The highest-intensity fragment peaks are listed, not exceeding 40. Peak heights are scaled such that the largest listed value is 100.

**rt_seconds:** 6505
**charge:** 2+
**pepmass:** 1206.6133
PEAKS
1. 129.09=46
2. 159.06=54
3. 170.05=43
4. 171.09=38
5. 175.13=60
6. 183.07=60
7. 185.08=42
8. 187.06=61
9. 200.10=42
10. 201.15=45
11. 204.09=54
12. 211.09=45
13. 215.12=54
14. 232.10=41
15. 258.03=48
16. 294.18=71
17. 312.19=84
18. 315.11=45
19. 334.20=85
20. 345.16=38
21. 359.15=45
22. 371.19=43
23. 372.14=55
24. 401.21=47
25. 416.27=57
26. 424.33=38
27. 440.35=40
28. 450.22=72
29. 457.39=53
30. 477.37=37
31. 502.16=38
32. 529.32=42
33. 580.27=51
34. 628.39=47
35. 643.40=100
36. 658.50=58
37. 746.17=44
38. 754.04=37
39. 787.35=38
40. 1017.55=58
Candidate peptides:
* FADLTGAEVGATFDQFVGGIALGR	90%
Formula: C109H166N28O34
Theoretical neutral mass: 2411.2121 Da
Matched intensity: 27%
Cleavages seen: 8 of 23
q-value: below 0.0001
Protein match: Diacetyl reductase [(S)-acetoin forming] (MSMEI_4892, I7GDB9)
Species: Mycolicibacterium smegmatis
Precursor neutral mass: 2411.212 Da
Fragment annotation:
- 175.13: y1+
- 232.10: y2+
- 345.16: y3+
- 416.27: y4+
- 529.32: y5+
- 643.40: y7+
- 1017.55: y10+
- 334.20: b3+
- 201.15: b2-H2O+
- 787.35: b8-H2O+

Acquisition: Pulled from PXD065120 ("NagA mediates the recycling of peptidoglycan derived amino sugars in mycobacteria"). The sample comes from Mycolicibacterium smegmatis. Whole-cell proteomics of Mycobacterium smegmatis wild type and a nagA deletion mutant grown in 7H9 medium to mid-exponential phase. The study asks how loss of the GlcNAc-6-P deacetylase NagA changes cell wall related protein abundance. Experimental condition: material: whole cells; medium: Middlebrook 7H9; time: mid-exponential phase (OD600 0.8); genotype: nagA deletion mutant. The proteins had been digested by trypsin. Acquired on Orbitrap Fusion. MS2 resolution: low (0.5 m/z tolerance).